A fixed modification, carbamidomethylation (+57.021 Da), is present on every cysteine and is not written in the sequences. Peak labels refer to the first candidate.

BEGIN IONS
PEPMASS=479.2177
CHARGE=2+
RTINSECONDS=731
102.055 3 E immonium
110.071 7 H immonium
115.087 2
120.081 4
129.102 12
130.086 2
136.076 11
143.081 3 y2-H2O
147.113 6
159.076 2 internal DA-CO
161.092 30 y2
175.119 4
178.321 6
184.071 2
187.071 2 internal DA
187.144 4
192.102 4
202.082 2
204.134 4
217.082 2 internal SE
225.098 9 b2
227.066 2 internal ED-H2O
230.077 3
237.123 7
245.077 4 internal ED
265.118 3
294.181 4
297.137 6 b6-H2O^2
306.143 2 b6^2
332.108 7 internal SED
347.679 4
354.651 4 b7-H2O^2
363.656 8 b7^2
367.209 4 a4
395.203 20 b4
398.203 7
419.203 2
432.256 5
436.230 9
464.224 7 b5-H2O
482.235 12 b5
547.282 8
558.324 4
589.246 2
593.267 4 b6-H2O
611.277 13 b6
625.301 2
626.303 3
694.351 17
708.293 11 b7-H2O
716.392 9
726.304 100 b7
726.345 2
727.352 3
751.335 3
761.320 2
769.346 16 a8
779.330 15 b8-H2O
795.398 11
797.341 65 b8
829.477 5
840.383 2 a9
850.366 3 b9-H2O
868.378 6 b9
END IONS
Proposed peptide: HSGLSEDAAA - high, 99%
Molecular formula: C38H60N12O17
Precursor mass error: +0.9 ppm
Share of listed intensity explained: 68%
Cleavages seen: 7 of 9
Measured neutral mass: 956.421 Da
Probably co-isolated: YTFDKER, charge 2, m/z 479.74; its peaks: y1 175.119, b2 265.118, y3 432.256, y4 547.282, y5 694.351, y6 795.398

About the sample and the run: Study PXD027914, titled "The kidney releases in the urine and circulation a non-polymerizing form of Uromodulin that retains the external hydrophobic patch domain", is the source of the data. Sample details: organism: Homo sapiens; method: Orbitrap Fusion Lumos, trypsin digest, EThcD. The protease used was trypsin. The spectra were recorded with HCD fragmentation.